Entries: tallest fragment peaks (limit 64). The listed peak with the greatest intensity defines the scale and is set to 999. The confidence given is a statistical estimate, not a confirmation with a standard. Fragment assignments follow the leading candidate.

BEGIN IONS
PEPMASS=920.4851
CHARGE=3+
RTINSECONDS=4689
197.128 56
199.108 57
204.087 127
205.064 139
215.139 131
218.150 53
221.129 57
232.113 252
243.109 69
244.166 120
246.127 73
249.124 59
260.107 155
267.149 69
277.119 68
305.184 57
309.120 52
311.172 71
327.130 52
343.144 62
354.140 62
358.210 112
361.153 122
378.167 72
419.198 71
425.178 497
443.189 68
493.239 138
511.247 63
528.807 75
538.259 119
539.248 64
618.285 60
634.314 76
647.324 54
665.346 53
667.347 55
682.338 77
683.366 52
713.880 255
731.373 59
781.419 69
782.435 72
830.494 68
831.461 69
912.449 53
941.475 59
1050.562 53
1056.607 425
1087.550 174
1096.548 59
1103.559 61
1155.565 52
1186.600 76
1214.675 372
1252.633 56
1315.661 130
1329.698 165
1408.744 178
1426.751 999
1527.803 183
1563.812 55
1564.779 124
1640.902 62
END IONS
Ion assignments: 197.128 is int(IT-H2O), 199.108 is int(TP), 205.064 is int(GM[Oxidation]), 215.139 is int(IT), 243.109 is int(AGN), 354.140 is b4-H2O, 419.198 is int(GM[Oxidation]IT), 425.178 is b5-H2O, 443.189 is b5, 528.807 is y9++, 538.259 is b6-H2O, 539.248 is b6-NH3, 665.346 is y12++, 713.880 is y13++, 1056.607 is y9, 1214.675 is y11, 1315.661 is b13-H2O, 1329.698 is y12, 1408.744 is y13-H2O, 1426.751 is y13, 1527.803 is y14, 1640.902 is y15
Shortlist:
* EAGNAILFVGM[Oxidation]ITPN[Deamidated]GTPESELVVKR - 90%
Mods: oxidation on M11 and deamidation on N15; Formula: C121H199N31O40S; Calculated monoisotopic mass: 2758.4211 Da; Error: +4.5 ppm; Cleavages seen: 7 of 25; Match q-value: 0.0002; Protein's organism: Dreissena polymorpha; Residues whose order the peaks leave open: E1-A5, I6-M11, G16-T17, P18-R26

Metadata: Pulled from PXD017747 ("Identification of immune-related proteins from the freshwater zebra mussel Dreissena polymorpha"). organism=Dreissena polymorpha. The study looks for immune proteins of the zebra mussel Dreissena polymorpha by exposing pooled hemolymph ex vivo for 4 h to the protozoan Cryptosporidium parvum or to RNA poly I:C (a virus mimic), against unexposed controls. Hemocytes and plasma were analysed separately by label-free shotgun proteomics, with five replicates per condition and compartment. Digestion protease: trypsin. Tandem mass spectra were obtained on Q Exactive HF.